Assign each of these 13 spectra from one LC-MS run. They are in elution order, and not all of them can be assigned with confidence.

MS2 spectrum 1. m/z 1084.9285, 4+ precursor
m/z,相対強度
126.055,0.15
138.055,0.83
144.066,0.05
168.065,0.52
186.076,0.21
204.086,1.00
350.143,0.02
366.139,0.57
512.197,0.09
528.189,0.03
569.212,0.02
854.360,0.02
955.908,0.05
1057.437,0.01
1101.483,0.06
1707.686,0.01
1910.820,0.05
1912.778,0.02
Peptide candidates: no reliable match

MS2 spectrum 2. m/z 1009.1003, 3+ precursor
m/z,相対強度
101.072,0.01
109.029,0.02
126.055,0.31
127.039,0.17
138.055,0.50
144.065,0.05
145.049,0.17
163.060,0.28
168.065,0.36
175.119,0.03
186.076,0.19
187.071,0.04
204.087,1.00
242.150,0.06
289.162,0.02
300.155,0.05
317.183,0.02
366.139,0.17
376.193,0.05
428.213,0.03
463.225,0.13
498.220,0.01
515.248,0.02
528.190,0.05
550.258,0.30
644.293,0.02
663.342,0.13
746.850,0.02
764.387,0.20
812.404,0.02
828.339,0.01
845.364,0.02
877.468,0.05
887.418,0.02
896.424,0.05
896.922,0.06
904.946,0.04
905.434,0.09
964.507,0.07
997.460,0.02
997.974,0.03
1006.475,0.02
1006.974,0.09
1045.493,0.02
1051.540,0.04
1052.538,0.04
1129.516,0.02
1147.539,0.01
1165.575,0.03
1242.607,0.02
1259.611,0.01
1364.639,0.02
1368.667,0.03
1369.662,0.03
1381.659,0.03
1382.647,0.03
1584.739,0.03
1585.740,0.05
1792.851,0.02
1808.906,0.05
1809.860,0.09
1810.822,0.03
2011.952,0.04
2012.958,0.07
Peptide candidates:
- GELQSEN[Glycan:HexNAc2Hex5]SSLTLSSSNR: 0.90
Chemical formula: C117H197N25O67
Calculated mass: 3024.2777 Da
Intensity explained: 69%
Source protein: Integrin alpha-1 (Itga1, Q3V3R4)
Residues: 1107-1123
Protein's organism: Mus musculus
Order taken from the database: G1-E2
Fragment matches:
ion	m/z
Q immonium	101.072
ox HexNAc fragment	138.055
ox HexNAc fragment	144.065
ox HexNAc-2H2O	168.065
y1	175.119
ox HexNAc-H2O	186.076
b2	187.071
ox HexNAc	204.087
int(LQ)	242.150
y2	289.162
b3	300.155
ox HexHexNAc	366.139
y3	376.193
b4	428.213
y4	463.225
b5-NH3	498.220
b5	515.248
ox Hex2HexNAc	528.190
y5	550.258
b6	644.293
y6	663.342
y14-NH3^2	746.850
y7	764.387
b8-NH3	828.339
b8	845.364
y8	877.468
Y0^2	904.946
y9	964.507
Y1^2	1006.475
y10	1051.540
y10 isotope	1052.538
y11	1165.575
b12	1259.611
y13-NH3	1364.639
y13	1381.659
Y1	2011.952
Y1 isotope	2012.958

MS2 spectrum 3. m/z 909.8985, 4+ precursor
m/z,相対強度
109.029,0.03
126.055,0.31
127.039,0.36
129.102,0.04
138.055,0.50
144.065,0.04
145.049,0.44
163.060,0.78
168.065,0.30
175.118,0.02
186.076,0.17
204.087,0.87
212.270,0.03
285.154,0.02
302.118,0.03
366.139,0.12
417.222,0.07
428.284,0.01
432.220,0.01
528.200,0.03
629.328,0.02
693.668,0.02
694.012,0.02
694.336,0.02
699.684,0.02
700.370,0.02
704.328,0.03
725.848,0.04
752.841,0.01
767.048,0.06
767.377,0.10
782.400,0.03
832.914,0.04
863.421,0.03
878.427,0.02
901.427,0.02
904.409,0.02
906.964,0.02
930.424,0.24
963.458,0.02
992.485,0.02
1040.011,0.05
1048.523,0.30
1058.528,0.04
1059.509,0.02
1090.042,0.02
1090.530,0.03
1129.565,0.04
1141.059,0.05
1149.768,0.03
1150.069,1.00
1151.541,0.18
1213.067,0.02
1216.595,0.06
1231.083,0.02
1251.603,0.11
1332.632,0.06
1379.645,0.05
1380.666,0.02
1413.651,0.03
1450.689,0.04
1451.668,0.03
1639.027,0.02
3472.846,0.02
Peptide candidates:
- LGN[Glycan:HexNAc2Hex7]FTLAYSAKPETADNQR: 0.90
Chemical formula: C149H238N28O76
Calculated mass: 3635.5619 Da
Intensity explained: 62%
Source protein: Ecto-ADP-ribosyltransferase 3 (Art3, Q8R2G4)
Residues: 180-198
Protein's organism: Mus musculus
Order taken from the database: L1-G2, P12-E13, T14-D16, N17-Q18
Fragment matches:
ion	m/z
ox HexNAc fragment	138.055
ox HexNAc fragment	144.065
ox HexNAc-2H2O	168.065
y1	175.118
ox HexNAc-H2O	186.076
ox HexNAc	204.087
b3	285.154
ox HexHexNAc	366.139
y3	417.222
b4	432.220
ox Hex2HexNAc	528.200
b6-NH3	629.328
b7-NH3	700.370
y6	704.328
y13^2	725.848
Y1^3	767.048
Y1^3 isotope	767.377
y14^2	782.400
y15^2	832.914
b8-NH3	863.421
y8	930.424
y17^2	963.458
Y0^2	1048.523
y9	1058.528
y10	1129.565
Y1^2	1150.069
y11	1216.595
Y2^2	1251.603
Y3^2	1332.632
y12	1379.645
Y4^2	1413.651
y13	1450.689

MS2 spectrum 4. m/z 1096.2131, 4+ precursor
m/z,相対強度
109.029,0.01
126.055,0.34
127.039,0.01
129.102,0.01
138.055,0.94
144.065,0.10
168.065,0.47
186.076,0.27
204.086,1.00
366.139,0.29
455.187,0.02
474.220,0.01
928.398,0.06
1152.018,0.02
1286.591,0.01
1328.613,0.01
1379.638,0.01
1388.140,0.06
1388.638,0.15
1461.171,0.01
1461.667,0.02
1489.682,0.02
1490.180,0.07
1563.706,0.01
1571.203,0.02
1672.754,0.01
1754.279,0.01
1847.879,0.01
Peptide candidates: unknown

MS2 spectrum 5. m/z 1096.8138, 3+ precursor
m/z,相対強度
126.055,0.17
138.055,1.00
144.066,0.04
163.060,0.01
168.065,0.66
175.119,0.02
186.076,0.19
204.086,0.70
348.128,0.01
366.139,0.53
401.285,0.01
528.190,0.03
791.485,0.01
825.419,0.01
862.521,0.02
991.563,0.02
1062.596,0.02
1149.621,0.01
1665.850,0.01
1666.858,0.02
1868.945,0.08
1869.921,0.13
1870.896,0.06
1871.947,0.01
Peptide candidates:
- TAN[Glycan:HexNAc4Hex5]ETSAEAYNLLLR: 0.90
Chemical formula: C133H218N24O71
Calculated mass: 3287.4186 Da
Intensity explained: 89%
Source protein: Laminin subunit gamma-1 (Lamc1, P02468)
Residues: 1201-1215
Protein's organism: Mus musculus
Order taken from the database: T1-T5, Y10-L12
Fragment matches:
ion	m/z
ox HexNAc fragment	138.055
ox HexNAc fragment	144.066
ox HexNAc-2H2O	168.065
y1	175.119
ox HexNAc-H2O	186.076
ox HexNAc	204.086
ox HexHexNAc	366.139
y3	401.285
ox Hex2HexNAc	528.190
y6	791.485
y7	862.521
y8	991.563
y9	1062.596
y10	1149.621
Y0	1665.850
Y0 isotope	1666.858
Y1	1868.945

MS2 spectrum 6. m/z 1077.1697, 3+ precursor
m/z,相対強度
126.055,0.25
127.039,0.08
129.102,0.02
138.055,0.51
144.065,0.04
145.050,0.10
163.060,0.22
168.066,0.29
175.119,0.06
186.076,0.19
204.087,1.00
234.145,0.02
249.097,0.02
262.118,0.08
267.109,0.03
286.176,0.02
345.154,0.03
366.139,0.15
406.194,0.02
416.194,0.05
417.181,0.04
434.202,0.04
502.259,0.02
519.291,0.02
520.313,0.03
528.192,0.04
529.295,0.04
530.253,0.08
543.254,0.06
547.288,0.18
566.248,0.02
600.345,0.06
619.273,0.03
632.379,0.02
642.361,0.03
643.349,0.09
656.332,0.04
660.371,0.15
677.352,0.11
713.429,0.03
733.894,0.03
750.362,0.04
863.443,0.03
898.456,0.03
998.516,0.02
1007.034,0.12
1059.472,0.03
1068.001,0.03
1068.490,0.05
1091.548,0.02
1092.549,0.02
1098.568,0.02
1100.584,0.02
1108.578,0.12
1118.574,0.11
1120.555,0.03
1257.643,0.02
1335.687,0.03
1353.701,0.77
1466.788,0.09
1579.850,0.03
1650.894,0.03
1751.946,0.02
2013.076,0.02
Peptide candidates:
- N[Glycan:HexNAc2Hex5]FTALIPGTTVEILHGDSK: 0.90
Chemical formula: C136H221N25O64
Calculated mass: 3228.4807 Da
Intensity explained: 77%
Source protein: Integrin beta-5 (Itgb5, O70309)
Residues: 347-365
Protein's organism: Mus musculus
Order taken from the database: N1-F2, P7-T9, T10-V11, E12-I13, G16-D17, S18-K19
Fragment matches:
ion	m/z
y1-H2O	129.102
ox HexNAc fragment	138.055
ox HexNAc fragment	144.065
ox HexNAc-2H2O	168.066
ox HexNAc-H2O	186.076
ox HexNAc	204.087
y2	234.145
b2	262.118
int(TAL)	286.176
b3-H2O	345.154
ox HexHexNAc	366.139
y4	406.194
b4-H2O	416.194
b4-NH3	417.181
b4	434.202
a5	519.291
ox Hex2HexNAc	528.192
b5-NH3	530.253
y5	543.254
b5	547.288
a6	632.379
b6-H2O	642.361
b6-NH3	643.349
y6	656.332
b6	660.371
y13^2	677.352
y14^2	733.894
y8	898.456
b10-H2O	998.516
Y0^2	1007.034
y10	1098.568
Y1^2	1108.578
y13-H2O	1335.687
y13	1353.701
y14	1466.788
y15	1579.850
y16	1650.894
y17	1751.946
Y0	2013.076

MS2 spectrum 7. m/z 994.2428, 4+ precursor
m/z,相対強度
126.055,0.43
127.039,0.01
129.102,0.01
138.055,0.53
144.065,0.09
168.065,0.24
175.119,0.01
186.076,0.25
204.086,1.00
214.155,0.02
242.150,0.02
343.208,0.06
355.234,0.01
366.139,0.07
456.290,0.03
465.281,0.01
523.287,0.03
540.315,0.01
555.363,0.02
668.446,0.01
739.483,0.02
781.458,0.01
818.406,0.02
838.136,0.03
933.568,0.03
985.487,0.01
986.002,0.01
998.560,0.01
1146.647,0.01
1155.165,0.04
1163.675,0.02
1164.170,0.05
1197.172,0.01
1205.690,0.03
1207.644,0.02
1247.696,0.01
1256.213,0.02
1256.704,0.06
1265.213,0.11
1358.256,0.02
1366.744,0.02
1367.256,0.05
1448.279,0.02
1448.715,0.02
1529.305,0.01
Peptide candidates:
- QLINALQINNTAVGHALVLPAR carrying about 1648 Da of N-glycan of unsettled composition: 0.90
Fragment matches:
ion	m/z
ox HexNAc fragment	138.055
ox HexNAc fragment	144.065
ox HexNAc-2H2O	168.065
y1	175.119
ox HexNAc-H2O	186.076
ox HexNAc	204.086
a2	214.155
b2	242.150
y3	343.208
b3	355.234
ox HexHexNAc	366.139
y4	456.290
b5-NH3	523.287
b5	540.315
y5	555.363
y6	668.446
y7	739.483
b7	781.458
y9	933.568
Y0^2	1163.675
Y0^2 isotope	1164.170
Y1^2	1265.213
Y2^2	1366.744
Y2^2 isotope	1367.256

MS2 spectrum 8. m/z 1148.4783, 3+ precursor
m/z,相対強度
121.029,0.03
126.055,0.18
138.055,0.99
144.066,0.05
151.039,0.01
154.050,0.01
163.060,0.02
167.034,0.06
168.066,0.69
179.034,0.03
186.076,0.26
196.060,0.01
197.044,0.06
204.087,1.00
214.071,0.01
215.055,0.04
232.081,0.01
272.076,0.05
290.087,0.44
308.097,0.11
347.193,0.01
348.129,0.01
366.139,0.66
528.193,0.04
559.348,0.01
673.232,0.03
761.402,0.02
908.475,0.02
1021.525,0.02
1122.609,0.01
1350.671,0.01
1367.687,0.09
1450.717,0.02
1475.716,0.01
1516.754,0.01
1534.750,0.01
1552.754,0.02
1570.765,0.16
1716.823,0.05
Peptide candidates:
- N[Glycan:HexNAc4Hex5Fuc1NeuGc1]MTLFSDLVAEK: 0.90
Chemical formula: C139H227N19O78S
Calculated mass: 3442.4101 Da
Intensity explained: 87%
Source protein: Collagen alpha-2(VI) chain (Col6a2, Q02788)
Residues: 800-811
Protein's organism: Mus musculus
Order taken from the database: N1-M2, T3-L4, S6-D7, L8-V9, A10-K12
Fragment matches:
ion	m/z
ox HexNAc fragment	138.055
ox HexNAc fragment	144.066
ox HexNAc-2H2O	168.066
ox HexNAc-H2O	186.076
ox HexNAc	204.087
ox NeuGc-H2O	290.087
ox NeuGc	308.097
y3	347.193
ox HexHexNAc	366.139
ox Hex2HexNAc	528.193
y5	559.348
y7	761.402
y8	908.475
y10	1122.609
Y0	1367.687
Y1	1570.765
Y1+Fuc	1716.823

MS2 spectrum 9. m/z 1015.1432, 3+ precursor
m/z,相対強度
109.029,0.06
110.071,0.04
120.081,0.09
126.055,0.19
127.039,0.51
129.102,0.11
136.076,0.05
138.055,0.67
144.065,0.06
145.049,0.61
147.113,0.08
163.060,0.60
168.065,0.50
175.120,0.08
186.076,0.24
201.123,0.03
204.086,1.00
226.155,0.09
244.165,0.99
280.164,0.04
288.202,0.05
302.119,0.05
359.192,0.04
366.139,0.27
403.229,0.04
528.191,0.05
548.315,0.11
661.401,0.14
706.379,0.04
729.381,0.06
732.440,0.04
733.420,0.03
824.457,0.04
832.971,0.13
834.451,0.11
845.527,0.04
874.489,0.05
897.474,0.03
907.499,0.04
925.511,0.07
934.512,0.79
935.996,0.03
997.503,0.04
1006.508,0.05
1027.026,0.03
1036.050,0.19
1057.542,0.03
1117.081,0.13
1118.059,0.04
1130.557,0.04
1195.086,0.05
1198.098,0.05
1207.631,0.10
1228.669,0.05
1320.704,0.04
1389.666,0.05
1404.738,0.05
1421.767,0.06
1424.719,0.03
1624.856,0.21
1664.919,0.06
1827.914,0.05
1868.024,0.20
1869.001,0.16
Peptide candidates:
- LSPIHIALN[Glycan:HexNAc2Hex6]FSLDPK: 0.90
Chemical formula: C130H211N21O61
Calculated mass: 3042.4054 Da
Intensity explained: 63%
Source protein: Integrin alpha-5 (Itga5, P11688)
Residues: 604-618
Protein's organism: Mus musculus
Order taken from the database: L1-S2, P3-H5, F10-L12
Fragment matches:
ion	m/z
H immonium	110.071
F immonium	120.081
y1-H2O	129.102
ox HexNAc fragment	138.055
ox HexNAc fragment	144.065
y1	147.113
ox HexNAc-2H2O	168.065
ox HexNAc-H2O	186.076
b2	201.123
ox HexNAc	204.086
y2-H2O	226.155
y2	244.165
b3-H2O	280.164
y3	359.192
ox HexHexNAc	366.139
ox Hex2HexNAc	528.191
b5	548.315
b6	661.401
y6	706.379
b7	732.440
Y0^2	832.971
b8	845.527
Y1^2	934.512
Y2^2	1036.050
Y3^2	1117.081
Y4^2	1198.098
b13-NH3	1404.738
b13	1421.767
Y0	1664.919
Y1	1868.024

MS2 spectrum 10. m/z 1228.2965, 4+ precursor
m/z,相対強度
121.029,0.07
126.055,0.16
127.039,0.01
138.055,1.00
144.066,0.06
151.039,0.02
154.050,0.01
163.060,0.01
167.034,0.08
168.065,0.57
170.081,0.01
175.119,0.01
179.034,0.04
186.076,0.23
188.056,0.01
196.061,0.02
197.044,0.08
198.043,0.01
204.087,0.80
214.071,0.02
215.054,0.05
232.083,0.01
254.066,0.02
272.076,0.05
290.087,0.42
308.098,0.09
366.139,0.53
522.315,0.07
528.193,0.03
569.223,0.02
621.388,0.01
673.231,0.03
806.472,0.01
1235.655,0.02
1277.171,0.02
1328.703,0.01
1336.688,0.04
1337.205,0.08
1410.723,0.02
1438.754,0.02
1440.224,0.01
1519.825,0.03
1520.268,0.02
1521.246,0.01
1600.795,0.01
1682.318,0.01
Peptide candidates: no peptide assigned

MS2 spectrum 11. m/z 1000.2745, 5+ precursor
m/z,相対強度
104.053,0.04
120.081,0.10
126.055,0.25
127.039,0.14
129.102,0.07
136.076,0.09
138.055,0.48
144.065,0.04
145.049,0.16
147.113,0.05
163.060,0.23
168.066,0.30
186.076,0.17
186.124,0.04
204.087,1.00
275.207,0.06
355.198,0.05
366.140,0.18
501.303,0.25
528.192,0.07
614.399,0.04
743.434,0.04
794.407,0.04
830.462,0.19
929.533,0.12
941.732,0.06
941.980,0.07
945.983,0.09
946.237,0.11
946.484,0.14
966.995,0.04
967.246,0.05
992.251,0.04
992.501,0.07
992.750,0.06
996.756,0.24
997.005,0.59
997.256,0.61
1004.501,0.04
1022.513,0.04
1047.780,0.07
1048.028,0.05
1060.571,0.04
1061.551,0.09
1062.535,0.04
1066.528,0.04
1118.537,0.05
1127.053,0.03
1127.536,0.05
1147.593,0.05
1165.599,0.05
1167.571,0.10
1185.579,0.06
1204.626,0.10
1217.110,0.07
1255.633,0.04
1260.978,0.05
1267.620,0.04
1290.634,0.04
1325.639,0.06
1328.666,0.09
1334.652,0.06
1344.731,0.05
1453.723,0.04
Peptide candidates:
- GKLTQEFEAYVN[Glycan:HexNAc2Hex5]ASGEHGIVVFSLGSMVSEIPEKK: 0.90
Chemical formula: C215H342N44O89S
Calculated mass: 4996.3309 Da
Intensity explained: 72%
Order taken from the database: G1-K2, L3-A9, V11-A13, S14-L24, E30-I31, P32-E33
Fragment matches:
ion	m/z
M immonium	104.053
F immonium	120.081
y1-H2O	129.102
Y immonium	136.076
ox HexNAc fragment	138.055
ox HexNAc fragment	144.065
y1	147.113
ox HexNAc-2H2O	168.066
ox HexNAc-H2O	186.076
b2	186.124
ox HexNAc	204.087
y2	275.207
int(PEK)	355.198
ox HexHexNAc	366.140
y4	501.303
ox Hex2HexNAc	528.192
y6	743.434
y7	830.462
y8	929.533
Y0^4	945.983
Y0^4 isotope	946.237
Y0^4 2nd isotope	946.484
Y1^4	996.756
Y1^4 isotope	997.005
Y1^4 2nd isotope	997.256
b9	1004.501
y9	1060.571
y10	1147.593
y22^2	1165.599
b10	1167.571
y11	1204.626
Y0^3	1260.978
Y1^3	1328.666

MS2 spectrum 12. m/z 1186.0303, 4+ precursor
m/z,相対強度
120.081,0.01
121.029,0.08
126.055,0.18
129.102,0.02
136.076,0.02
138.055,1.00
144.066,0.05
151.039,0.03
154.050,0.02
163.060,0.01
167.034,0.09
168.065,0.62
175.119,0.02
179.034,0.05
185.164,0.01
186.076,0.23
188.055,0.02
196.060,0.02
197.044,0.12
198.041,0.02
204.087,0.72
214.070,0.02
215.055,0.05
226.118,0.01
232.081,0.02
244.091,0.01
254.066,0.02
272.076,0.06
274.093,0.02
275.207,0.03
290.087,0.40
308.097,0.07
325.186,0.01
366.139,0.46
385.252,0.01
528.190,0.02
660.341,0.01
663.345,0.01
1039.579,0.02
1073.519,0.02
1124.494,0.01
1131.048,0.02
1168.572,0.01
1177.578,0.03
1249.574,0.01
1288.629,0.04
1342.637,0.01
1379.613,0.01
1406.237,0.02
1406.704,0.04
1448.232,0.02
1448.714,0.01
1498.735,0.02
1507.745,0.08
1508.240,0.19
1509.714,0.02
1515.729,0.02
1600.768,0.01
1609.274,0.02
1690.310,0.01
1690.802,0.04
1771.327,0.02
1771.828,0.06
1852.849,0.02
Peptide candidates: no reliable match

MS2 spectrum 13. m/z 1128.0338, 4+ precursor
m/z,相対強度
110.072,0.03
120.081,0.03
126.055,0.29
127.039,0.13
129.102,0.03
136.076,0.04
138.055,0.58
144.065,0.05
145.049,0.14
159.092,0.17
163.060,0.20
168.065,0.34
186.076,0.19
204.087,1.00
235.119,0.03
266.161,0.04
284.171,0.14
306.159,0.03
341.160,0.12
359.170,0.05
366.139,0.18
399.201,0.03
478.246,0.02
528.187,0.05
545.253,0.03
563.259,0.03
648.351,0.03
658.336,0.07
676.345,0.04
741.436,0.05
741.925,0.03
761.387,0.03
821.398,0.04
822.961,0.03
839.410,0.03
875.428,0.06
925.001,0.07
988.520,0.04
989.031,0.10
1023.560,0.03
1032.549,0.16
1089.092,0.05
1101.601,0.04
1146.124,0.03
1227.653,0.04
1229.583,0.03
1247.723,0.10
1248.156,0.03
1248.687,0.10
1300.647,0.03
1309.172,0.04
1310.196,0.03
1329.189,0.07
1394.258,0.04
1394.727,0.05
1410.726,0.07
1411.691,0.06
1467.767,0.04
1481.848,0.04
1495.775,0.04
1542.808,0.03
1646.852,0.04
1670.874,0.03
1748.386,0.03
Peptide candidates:
- ATWFGLYYN[Glycan:HexNAc2Hex5]LSGAGFYPHPIGLELLIDHK: 0.90
Chemical formula: C206H302N38O75
Calculated mass: 4508.0986 Da
Intensity explained: 73%
Source protein: Amine oxidase [copper-containing] 3 (Aoc3, O70423)
Residues: 224-252
Protein's organism: Mus musculus
Order taken from the database: A1-W3, F4-G5, G12-A13, G14-F15, P17-H18, P19-I26, H28-K29
Fragment matches:
ion	m/z
H immonium	110.072
F immonium	120.081
y1-H2O	129.102
Y immonium	136.076
ox HexNAc fragment	138.055
ox HexNAc fragment	144.065
W immonium	159.092
ox HexNAc-2H2O	168.065
ox HexNAc-H2O	186.076
ox HexNAc	204.087
int(PH)	235.119
y2-H2O	266.161
y2	284.171
b3-H2O	341.160
b3	359.170
ox HexHexNAc	366.139
y3	399.201
ox Hex2HexNAc	528.187
b5-H2O	545.253
b5	563.259
a6	648.351
b6-H2O	658.336
b6	676.345
y13^2	741.436
b7-H2O	821.398
y14^2	822.961
b7	839.410
y16^2	925.001
y18^2	989.031
y19-H2O^2	1023.560
y19^2	1032.549
y20^2	1089.092
y21^2	1146.124
y22^2	1227.653
b10	1229.583
y11	1247.723
y23-NH3^2	1300.647
y23^2	1309.172
y26^2	1467.767
y13	1481.848
Y0^2	1646.852
Y1^2	1748.386

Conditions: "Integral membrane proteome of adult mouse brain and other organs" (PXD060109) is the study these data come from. Species of origin: Mus musculus. Sample conditions: genotype: wild type; material: bladder; extract: integral membrane fraction (carbonate-extracted); time: adult. Digest: trypsin.